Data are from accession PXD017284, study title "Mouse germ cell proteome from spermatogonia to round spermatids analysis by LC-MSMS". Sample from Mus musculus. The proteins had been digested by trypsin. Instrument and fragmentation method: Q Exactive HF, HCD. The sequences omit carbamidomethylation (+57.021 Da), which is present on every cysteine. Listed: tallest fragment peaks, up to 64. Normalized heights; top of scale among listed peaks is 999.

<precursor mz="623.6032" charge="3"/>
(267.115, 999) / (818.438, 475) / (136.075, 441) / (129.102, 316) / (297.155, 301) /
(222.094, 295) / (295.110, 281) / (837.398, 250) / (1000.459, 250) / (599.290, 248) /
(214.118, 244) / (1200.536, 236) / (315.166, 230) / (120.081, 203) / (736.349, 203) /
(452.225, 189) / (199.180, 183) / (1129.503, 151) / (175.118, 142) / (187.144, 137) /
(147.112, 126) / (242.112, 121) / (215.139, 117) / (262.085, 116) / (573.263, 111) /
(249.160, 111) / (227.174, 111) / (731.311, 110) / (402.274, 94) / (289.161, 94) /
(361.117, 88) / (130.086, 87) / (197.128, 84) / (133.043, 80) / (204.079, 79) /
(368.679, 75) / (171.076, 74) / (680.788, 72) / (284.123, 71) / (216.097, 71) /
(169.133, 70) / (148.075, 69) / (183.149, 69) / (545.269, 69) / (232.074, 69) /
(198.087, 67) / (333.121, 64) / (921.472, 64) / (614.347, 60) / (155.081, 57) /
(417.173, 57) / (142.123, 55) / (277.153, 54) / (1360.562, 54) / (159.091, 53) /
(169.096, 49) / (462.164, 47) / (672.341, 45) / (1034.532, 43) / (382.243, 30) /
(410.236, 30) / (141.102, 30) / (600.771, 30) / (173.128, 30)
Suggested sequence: MYITCAEYTHFYGGR
Probability correct: 99%
Modifications: only the fixed ones; Chemical formula: C84H117N21O24S2; Intensity explained: 57%; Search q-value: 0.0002; Measured neutral mass: 1867.788 Da; Residues whose order the peaks leave open: M1-Y2
What each peak is: 120.081 imm. F; 133.043 imm. C(cam); 136.075 imm. Y; 175.118 y1; 187.144 int IT-28; 197.128 int IT-18; 204.079 int CA-28; 215.139 int IT; 232.074 int CA; 249.160 int YI-28; 262.085 int TC; 267.115 a2; 277.153 int YI; 289.161 y3; 295.110 b2; 333.121 int TCA; 361.117 int CAE; 368.679 y6^2; 452.225 y4; 462.164 int TCAE; 599.290 y5; 600.771 y10^2; 680.788 y11^2; 731.311 y12^2; 736.349 y6; 837.398 y7; 1000.459 y8; 1129.503 y9; 1200.536 y10; 1360.562 y11